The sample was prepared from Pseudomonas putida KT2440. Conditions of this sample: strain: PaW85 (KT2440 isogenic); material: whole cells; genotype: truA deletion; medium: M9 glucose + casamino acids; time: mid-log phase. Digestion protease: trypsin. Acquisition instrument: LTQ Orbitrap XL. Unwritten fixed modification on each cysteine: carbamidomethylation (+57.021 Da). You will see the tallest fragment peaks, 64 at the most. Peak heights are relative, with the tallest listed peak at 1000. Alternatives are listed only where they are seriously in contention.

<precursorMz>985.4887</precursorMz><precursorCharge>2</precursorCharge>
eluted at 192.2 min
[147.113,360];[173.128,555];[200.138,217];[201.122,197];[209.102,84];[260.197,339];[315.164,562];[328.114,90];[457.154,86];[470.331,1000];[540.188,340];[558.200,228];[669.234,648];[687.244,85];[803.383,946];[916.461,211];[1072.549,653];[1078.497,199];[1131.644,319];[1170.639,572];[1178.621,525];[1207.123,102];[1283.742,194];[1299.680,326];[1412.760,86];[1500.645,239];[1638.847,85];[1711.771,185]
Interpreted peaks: 147.113 [y1] | 260.197 [y2] | 470.331 [y4] | 1170.639 [y10] | 1283.742 [y11] | 1412.760 [y12] | 328.114 [b3] | 457.154 [b4] | 558.200 [b5] | 687.244 [b6] | 1500.645 [b13] | 540.188 [b5-H2O] | 669.234 [b6-H2O] | 173.128 [LS-CO internal] | 201.122 [LS internal]
Interpretation: [Gln->pyro-Glu]-QTDETELSVHETFPLLK
Estimated probability: 50%
Runners-up: [Gln->pyro-Glu]-QTDETELSVHETFPLIK (50%)
The sequence fits with Ile and with Leu.
Observed mass: 1968.963 Da